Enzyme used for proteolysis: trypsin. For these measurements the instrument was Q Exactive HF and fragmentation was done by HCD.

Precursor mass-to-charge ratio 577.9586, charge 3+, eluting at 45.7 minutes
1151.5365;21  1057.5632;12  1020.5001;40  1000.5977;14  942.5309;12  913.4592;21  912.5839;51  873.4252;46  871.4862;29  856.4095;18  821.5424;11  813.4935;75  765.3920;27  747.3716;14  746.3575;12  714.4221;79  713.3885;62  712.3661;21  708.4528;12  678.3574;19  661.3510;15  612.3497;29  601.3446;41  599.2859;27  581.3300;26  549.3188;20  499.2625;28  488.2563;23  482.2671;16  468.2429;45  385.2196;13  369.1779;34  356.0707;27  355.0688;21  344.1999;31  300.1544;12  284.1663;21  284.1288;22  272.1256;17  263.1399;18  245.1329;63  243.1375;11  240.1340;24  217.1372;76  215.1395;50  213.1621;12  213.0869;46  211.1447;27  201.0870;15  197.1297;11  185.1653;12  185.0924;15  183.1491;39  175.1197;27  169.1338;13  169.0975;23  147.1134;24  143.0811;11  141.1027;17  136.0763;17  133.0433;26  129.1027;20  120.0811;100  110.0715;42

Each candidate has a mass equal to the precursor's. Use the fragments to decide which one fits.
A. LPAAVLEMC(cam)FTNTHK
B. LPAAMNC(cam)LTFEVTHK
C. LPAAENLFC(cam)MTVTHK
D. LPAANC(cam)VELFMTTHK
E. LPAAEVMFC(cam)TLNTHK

E fits best. Matched b and y ions: 6 for A, 4 for B, 5 for C, 4 for D and 13 for E.

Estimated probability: 99%
Assigned peaks: 147.1134: y1 | 284.1663: y2 | 385.2196: y3 | 499.2625: y4 | 612.3497: y5 | 713.3885: y6 | 873.4252: y7 | 1020.5001: y8 | 1151.5365: y9 | 211.1447: b2 | 482.2671: b5 | 581.3300: b6 | 712.3661: b7 | 129.1027: y1-H2O | 856.4095: y7-NH3 | 183.1491: a2 | 240.1340: int PAA | 272.1256: int AAE | 300.1544: int AEV | 369.1779: int PAAE | 468.2429: int PAAEV | 599.2859: int PAAEVM | 110.0715: immonium H | 120.0811: immonium F | 133.0433: immonium C(cam)
Probable co-eluting peptide: MLVVLLQANR (2+, m/z 578.85): 175.1197: y1 | 245.1329: b2 | 344.1999: b3 | 488.2563: y4 | 601.3446: y5 | 714.4221: y6 | 813.4935: y7